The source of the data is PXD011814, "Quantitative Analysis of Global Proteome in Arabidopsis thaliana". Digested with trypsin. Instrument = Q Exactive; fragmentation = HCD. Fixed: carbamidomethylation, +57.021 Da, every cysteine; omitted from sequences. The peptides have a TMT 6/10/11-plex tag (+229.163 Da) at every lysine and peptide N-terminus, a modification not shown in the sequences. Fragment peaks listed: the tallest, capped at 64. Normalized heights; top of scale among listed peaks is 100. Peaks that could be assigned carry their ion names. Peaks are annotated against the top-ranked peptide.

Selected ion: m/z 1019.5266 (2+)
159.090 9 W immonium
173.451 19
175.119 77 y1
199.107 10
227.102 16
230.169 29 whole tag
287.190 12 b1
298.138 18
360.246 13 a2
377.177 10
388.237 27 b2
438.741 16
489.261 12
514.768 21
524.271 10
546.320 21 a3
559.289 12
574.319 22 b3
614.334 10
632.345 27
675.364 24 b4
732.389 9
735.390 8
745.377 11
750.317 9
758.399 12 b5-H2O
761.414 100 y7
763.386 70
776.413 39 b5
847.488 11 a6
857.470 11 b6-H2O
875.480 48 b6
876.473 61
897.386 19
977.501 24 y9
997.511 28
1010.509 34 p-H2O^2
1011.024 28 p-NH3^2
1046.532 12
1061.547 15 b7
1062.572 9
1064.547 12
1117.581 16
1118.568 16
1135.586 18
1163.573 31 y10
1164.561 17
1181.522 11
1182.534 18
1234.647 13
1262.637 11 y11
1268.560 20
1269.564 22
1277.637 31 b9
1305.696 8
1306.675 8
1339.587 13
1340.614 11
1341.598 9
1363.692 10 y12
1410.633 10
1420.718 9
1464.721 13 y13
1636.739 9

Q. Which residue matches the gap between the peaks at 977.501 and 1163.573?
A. Measured gap 186.072 versus residue mass 186.079: a match to tryptophan (W).

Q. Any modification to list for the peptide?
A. Nope.

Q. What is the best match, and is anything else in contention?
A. GTWTTVWTDGLTSLDR
Assignment confidence: almost certain, 99%

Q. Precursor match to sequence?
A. The calculated m/z equals 1019.5258; accordingly, the error equals +0.8 ppm.

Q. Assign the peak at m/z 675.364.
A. What appears at m/z 675.364 is b4, namely the first 4 residues (GTWT), charge 1+.